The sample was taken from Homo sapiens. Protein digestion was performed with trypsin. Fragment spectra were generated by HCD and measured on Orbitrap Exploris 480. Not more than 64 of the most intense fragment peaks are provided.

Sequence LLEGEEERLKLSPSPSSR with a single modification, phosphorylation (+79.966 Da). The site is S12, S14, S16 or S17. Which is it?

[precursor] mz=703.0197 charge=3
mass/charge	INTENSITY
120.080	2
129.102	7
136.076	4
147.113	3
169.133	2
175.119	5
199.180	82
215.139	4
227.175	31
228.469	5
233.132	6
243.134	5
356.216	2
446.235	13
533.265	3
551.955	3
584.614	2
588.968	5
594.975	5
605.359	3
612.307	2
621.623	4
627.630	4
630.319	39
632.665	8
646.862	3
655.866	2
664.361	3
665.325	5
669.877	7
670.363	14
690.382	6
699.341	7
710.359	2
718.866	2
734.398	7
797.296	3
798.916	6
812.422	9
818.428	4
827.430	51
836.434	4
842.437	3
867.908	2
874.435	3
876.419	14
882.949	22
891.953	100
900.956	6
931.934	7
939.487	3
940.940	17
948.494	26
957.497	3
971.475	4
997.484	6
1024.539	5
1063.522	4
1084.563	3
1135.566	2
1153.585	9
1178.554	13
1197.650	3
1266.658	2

The site is S12: LLEGEEERLKLS(ph)PSPSSR. y5 at 533.265 and y6 at 630.319: consistent with S12, not with S14. Localization to S12 is in line with y4 at 446.235, y5 at 533.265 and y6 at 630.319; localization to S16 is not. The assignment to S12 agrees with y4 at 446.235, y5 at 533.265 and y6 at 630.319, while the assignment to S17 does not.

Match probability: 0.98
Labelled peaks: 175.119 = y1; 199.180 = a2; 215.139 = internal LE-CO; 227.175 = b2; 243.134 = internal LE; 356.216 = b3; 446.235 = y4; 533.265 = y5; 584.614 = y15 3+; 605.359 = y11-H3PO4 2+; 612.307 = y6-H2O; 627.630 = y16 3+; 630.319 = y6; 646.862 = b11-H2O 2+; 655.866 = b11 2+; 665.325 = y17 3+; 669.877 = y12-H3PO4 2+; 670.363 = precursor-H3PO4 3+; 690.382 = b12-H3PO4 2+; 699.341 = y7-H3PO4; 710.359 = y12-NH3 2+; 718.866 = y12 2+; 734.398 = y13-H3PO4 2+; 798.916 = y14-H3PO4 2+; 812.422 = y8-H3PO4; 827.430 = y15-H3PO4 2+; 867.908 = y15-NH3 2+; 876.419 = y15 2+; 891.953 = y16-H3PO4 2+; 931.934 = y16-H2O 2+; 940.940 = y16 2+; 948.494 = y17-H3PO4 2+; 997.484 = y17 2+; 1197.650 = b10